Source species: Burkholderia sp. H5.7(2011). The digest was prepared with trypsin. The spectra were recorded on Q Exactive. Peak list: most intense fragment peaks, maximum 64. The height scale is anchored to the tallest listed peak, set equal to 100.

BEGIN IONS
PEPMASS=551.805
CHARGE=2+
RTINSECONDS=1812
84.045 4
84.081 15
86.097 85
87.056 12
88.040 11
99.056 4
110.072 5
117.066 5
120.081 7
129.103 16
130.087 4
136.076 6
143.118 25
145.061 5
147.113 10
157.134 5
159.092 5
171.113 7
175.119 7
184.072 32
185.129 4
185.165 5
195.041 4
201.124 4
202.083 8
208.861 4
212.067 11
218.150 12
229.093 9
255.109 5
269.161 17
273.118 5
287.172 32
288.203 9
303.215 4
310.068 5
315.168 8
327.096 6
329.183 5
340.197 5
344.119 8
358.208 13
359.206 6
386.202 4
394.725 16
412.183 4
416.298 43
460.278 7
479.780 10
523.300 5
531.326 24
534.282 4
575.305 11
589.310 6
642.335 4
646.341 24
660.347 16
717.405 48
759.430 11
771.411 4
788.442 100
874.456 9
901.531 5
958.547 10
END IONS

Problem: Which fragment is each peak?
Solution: y6 788.442, imm. L/I 86.097, y5 717.405, y3 416.298, b3-18 184.072, a4 287.172, internal-GI-28 143.118, y4 531.326, y1-18 129.103, y6^2 394.725, imm. K-17 84.081, a5 358.208, imm. D 88.040, y1 147.113, y8^2 479.780, y8 958.547, b4 315.168, b3 202.083, internal-GI 171.113, y5^2 359.206, b2 145.061, a2 117.066, imm. W 159.092, y7 901.531, internal-SGIA 329.183, internal-IA-28 157.134, y2 303.215, internal-IA 185.129, y1-17 130.087, y6-17 771.411, b5 386.202

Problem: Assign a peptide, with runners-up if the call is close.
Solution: GSGIAWDLRK (prob. 99%)
Likely also present: NNDLADLEAK/2 at m/z 551.77, with y2 218.150, b2 229.093, b3 344.119, y4 460.278, y5 575.305, y6 646.341, y7 759.430, y8 874.456